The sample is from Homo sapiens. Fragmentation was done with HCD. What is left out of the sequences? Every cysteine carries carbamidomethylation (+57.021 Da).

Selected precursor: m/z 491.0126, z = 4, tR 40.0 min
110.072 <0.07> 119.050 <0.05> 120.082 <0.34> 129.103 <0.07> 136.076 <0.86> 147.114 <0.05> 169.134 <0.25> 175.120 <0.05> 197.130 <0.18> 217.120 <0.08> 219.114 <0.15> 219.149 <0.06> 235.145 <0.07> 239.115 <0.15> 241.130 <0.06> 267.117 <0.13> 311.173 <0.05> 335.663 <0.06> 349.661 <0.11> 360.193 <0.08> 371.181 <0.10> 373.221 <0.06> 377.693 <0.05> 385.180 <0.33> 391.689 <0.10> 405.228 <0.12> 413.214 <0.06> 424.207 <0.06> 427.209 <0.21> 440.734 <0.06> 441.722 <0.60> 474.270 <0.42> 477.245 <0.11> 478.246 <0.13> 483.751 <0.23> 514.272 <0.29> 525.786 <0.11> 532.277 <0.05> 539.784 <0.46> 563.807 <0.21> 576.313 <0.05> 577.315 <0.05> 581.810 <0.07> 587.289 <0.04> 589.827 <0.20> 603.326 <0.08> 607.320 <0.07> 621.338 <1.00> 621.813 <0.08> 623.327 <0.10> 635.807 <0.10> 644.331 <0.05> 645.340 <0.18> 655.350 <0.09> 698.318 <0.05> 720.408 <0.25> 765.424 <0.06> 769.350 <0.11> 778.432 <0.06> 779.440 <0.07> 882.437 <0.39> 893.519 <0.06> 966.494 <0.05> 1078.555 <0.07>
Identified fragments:
217.120 y2 +PT
373.221 y3 +R
474.270 y4 +T
621.338 y5 +F
311.173 y5²⁺
720.408 y6 +V
239.115 b2 +TH
698.318 b6
349.661 b6²⁺
769.350 b7 +A
385.180 b7²⁺
882.437 b8 +L
441.722 b8²⁺
1078.555 b10 +PV
539.784 b10²⁺
360.193 b10³⁺
603.326 y5-H2O
169.134 int PV-CO
197.130 int PV
405.228 int FTR
110.072 Imm-H
120.082 Imm-F
136.076 Imm-Y
Proposed sequence: THHANHALPVYVFTRPT
ID confidence: 0.99
Modifications: none
Chemical formula: C90H133N27O23
Calculated mass: 1960.0068 Da
Precursor error: +7.4 ppm
Share of listed intensity explained: 61%
Bond coverage: 10 of 16
Protein match: Hyaluronidase-2 (HYAL2, Q12891)
Residues: 281-297
Species: Homo sapiens
Precursor neutral mass: 1960.021 Da
Residues the ladder does not order: T1-H2, H3-H6, P9-V10, P16-T17